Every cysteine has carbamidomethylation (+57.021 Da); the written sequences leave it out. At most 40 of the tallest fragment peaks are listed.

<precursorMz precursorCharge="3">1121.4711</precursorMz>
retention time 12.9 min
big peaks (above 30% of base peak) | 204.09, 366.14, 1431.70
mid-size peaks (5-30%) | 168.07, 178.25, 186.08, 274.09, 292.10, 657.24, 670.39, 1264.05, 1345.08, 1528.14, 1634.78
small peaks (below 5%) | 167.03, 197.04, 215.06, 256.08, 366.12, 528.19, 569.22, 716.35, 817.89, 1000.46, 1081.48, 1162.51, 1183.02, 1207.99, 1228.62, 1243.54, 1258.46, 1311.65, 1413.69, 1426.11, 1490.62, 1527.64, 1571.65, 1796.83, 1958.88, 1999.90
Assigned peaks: none made
Interpretation: unassigned
Precursor neutral mass: 3361.391 Da

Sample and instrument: The biological source of the sample is Homo sapiens. Sample conditions: material: blood plasma IgG; clinical group: healthy control. Cleavage enzyme: trypsin. Precursors were fragmented using HCD; instrument: Orbitrap Fusion Lumos.